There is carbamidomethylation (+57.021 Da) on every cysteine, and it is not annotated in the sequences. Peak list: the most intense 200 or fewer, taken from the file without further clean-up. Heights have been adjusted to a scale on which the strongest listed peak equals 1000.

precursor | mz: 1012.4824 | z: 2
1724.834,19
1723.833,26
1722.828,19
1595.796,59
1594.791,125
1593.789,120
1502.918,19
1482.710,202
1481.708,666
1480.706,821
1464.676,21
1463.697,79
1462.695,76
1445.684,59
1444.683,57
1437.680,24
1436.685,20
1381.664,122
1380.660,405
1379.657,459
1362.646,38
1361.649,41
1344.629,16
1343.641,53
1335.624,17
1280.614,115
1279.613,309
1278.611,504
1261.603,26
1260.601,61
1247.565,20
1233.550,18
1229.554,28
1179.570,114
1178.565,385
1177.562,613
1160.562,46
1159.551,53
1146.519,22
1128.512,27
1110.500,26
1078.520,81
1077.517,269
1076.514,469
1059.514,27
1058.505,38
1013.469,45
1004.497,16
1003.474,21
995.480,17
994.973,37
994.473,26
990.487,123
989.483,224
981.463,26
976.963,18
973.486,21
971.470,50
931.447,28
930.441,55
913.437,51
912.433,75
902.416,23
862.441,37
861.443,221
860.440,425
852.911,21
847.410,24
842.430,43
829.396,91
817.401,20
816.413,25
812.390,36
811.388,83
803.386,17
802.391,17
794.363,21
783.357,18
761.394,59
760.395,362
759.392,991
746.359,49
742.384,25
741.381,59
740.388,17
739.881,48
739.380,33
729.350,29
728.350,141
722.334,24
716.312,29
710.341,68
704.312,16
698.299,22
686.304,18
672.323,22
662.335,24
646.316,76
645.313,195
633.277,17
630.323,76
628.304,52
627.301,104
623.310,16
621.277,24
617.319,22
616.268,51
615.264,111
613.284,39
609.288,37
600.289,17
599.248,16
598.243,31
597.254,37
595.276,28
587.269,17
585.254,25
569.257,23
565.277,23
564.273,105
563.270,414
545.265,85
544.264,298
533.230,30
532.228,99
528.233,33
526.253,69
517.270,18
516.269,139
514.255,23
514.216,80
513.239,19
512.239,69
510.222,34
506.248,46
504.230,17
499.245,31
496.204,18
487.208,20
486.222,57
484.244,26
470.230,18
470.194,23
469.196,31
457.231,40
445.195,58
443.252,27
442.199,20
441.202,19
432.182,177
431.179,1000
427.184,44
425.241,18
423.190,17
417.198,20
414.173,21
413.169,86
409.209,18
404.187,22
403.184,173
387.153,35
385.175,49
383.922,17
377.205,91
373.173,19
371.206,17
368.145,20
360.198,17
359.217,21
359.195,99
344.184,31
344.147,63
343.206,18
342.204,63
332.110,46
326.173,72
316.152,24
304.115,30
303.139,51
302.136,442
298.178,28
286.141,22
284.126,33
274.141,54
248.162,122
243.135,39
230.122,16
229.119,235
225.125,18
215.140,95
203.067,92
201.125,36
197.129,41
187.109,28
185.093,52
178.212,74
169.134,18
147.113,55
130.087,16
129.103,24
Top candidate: SDVEITTTTSETPVGEETK
Reliability: 0.99
Chemical formula: C83H138N20O38
Mass error: +1.1 ppm
Backbone bonds with an ion: 17 of 18
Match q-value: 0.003
Precursor neutral mass: 2022.950 Da
Termini: one end was not made by the enzyme
Interpreted peaks: y1-H2O at 129.103, y1-NH3 at 130.087, y1 at 147.113, int. PV-CO at 169.134, int. PV at 197.129, int. VE-CO at 201.125, b2 at 203.067, int. IT at 215.140, int. EI-H2O at 225.125, int. VE at 229.119, int. VE+i at 230.122, int. EI at 243.135, y2 at 248.162, a3 at 274.141, b3-H2O at 284.126, int. VGE at 286.141, int. TPV at 298.178, b3 at 302.136, b3+i at 303.139, int. EIT-H2O at 326.173, int. VEI at 342.204, int. VEI+i at 343.206, int. DVE at 344.147, int. EIT at 344.184, y3-H2O at 359.195, y3-H2O+i at 360.198, y3 at 377.205, a4 at 403.184, a4+i at 404.187, b4-H2O at 413.169, b4-H2O+i at 414.173, b4 at 431.179, b4+i at 432.182, int. VEIT at 443.252, int. DVEI at 457.231, y4 at 506.248, int. PVGEE at 512.239, int. PVGEE+i at 513.239, a5 at 516.269, a5+i at 517.270, b5-H2O at 526.253, b5 at 544.264, b5+i at 545.265, y5 at 563.270, y5+i at 564.273, y5+2i at 565.277, int. PVGEET at 613.284, a6 at 617.319, b6-H2O at 627.301, b6-H2O+i at 628.304, b6 at 645.313, b6+i at 646.316, y6 at 662.335, b7-H2O at 728.350, b7-H2O+i at 729.350, y7-H2O at 741.381, y7-H2O+i at 742.384, b7 at 746.359, y7 at 759.392, y7+i at 760.395, y7+2i at 761.394, b8-H2O at 829.396, y8-H2O at 842.430, b8 at 847.410, y16-H2O²⁺ at 852.911, y8 at 860.440, y8+i at 861.443, y8+2i at 862.441, b9-H2O at 930.441, b9-H2O+i at 931.447, y9-H2O at 971.470, y9 at 989.483, y9+i at 990.487, precursor-H2O²⁺ at 1003.474, y10-H2O at 1058.505, y10-H2O+i at 1059.514, y10 at 1076.514, y10+i at 1077.517, y10+2i at 1078.520, b11-H2O at 1146.519, y11-H2O at 1159.551, y11-H2O+i at 1160.562, y11 at 1177.562, y11+i at 1178.565, y11+2i at 1179.570, b12-H2O at 1247.565, y12-H2O at 1260.601, y12-H2O+i at 1261.603, y12 at 1278.611, y12+i at 1279.613, y12+2i at 1280.614, y13-H2O at 1361.649, y13-H2O+i at 1362.646, y13 at 1379.657, y13+i at 1380.660, y13+2i at 1381.664, y14-H2O at 1462.695, y14-H2O+i at 1463.697, y14 at 1480.706, y14+i at 1481.708, y14+2i at 1482.710, y15 at 1593.789, y15+i at 1594.791, y15+2i at 1595.796, y16 at 1722.828, y16+i at 1723.833, y16+2i at 1724.834

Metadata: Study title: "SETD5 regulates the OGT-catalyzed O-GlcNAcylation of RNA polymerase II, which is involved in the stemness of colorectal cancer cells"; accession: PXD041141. Species sampled: Homo sapiens. Sample details: strain: HEK293T; material: cells, anti-FLAG immunoprecipitate (SETD5 gel band); genotype: Flag-SETD5 and OGT overexpression; treatment: Thiamet-G (OGA inhibitor); extract: anti-FLAG immunoprecipitation, in-gel tryptic digest. Peptides were generated by digestion with trypsin. Instrument used: Orbitrap Fusion Lumos. Fragmentation used: HCD.